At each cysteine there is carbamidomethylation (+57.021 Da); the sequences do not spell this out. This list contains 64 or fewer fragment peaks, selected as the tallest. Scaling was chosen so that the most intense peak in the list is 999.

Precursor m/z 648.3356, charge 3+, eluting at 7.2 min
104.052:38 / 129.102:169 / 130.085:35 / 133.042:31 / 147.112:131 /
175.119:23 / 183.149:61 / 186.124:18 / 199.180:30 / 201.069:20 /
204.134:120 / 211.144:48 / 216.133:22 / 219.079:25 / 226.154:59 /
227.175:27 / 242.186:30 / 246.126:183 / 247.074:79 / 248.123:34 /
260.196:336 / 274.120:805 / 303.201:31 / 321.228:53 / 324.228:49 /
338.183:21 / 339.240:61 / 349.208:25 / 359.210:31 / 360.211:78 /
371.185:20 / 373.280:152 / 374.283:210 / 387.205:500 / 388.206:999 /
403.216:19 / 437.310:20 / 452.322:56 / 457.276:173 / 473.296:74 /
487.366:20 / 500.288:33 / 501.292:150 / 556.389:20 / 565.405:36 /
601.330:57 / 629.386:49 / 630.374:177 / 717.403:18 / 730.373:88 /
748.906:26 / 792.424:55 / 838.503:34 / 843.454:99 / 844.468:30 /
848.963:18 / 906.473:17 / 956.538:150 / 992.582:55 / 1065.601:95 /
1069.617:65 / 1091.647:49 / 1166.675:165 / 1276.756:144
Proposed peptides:
  MDLSESSKPLQQHLTTK (prob. 90%)
PTMs: none
Calculated mass: 1941.9830 Da
Precursor mass error: +1.0 ppm
Matched intensity: 11%
Bond coverage: 7 of 16
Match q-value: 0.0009
Ion assignments:
104.052:38 <Imm-M> / 129.102:169 <y1-H2O+> / 130.085:35 <y1-NH3+> / 133.042:31 <?> / 147.112:131 <y1+> /
175.119:23 <?> / 183.149:61 <?> / 186.124:18 <?> / 199.180:30 <?> / 201.069:20 <?> /
204.134:120 <?> / 211.144:48 <?> / 216.133:22 <?> / 219.079:25 <a2+> / 226.154:59 <?> /
227.175:27 <?> / 242.186:30 <?> / 246.126:183 <?> / 247.074:79 <b2+> / 248.123:34 <?> /
260.196:336 <?> / 274.120:805 <?> / 303.201:31 <?> / 321.228:53 <?> / 324.228:49 <?> /
338.183:21 <?> / 339.240:61 <?> / 349.208:25 <y3+> / 359.210:31 <?> / 360.211:78 <?> /
371.185:20 <?> / 373.280:152 <?> / 374.283:210 <?> / 387.205:500 <?> / 388.206:999 <?> /
403.216:19 <?> / 437.310:20 <?> / 452.322:56 <?> / 457.276:173 <?> / 473.296:74 <?> /
487.366:20 <?> / 500.288:33 <?> / 501.292:150 <?> / 556.389:20 <?> / 565.405:36 <?> /
601.330:57 <?> / 629.386:49 <?> / 630.374:177 <?> / 717.403:18 <?> / 730.373:88 <?> /
748.906:26 <y13++> / 792.424:55 <y14++> / 838.503:34 <?> / 843.454:99 <?> / 844.468:30 <?> /
848.963:18 <y15++> / 906.473:17 <y16++> / 956.538:150 <?> / 992.582:55 <?> / 1065.601:95 <y9+> /
1069.617:65 <?> / 1091.647:49 <?> / 1166.675:165 <?> / 1276.756:144 <?>

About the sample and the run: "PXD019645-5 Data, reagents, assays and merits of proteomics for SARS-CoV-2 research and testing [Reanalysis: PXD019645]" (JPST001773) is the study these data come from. The protein sample was treated with trypsin for digestion. Measurements were performed with Orbitrap Fusion Lumos as the instrument.